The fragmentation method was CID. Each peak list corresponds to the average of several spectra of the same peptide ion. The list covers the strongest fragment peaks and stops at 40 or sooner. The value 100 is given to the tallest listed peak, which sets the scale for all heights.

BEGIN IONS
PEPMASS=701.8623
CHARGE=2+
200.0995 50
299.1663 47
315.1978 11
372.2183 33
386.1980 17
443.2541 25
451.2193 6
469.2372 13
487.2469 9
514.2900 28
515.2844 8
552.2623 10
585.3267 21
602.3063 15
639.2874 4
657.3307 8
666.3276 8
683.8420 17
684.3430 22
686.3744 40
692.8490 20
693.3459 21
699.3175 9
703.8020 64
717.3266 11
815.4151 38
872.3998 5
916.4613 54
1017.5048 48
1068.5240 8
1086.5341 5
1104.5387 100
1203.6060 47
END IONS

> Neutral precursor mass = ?
Computed: 1401.710 Da. Method: (m/z − 1.00728) × 2.

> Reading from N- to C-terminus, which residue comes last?
K (lysine).

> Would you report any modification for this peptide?
No reportable modification.

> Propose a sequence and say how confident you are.
AQVSTTETAAAGPAK [0.99]

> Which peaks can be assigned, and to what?
ion	m/z
y12	1104.5387
y10	916.4613
b2	200.0995
y11	1017.5048
y13	1203.6060
b3	299.1663
y8	686.3744
y9	815.4151
y4	372.2183
y6	514.2900
y5	443.2541
y7	585.3267
prec-NH3²⁺	693.3459
prec-H2O²⁺	692.8490
b4	386.1980
y13²⁺	602.3063
b5-H2O	469.2372
y3	315.1978
b7	717.3266
b7-H2O	699.3175
b5	487.2469
y6 13C	515.2844
y14-H2O²⁺	657.3307
y14²⁺	666.3276
y12-H2O	1086.5341

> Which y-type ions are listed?
y3, y4, y5, y6, y7, y8, y9, y10, y11, y12, y13 and y14.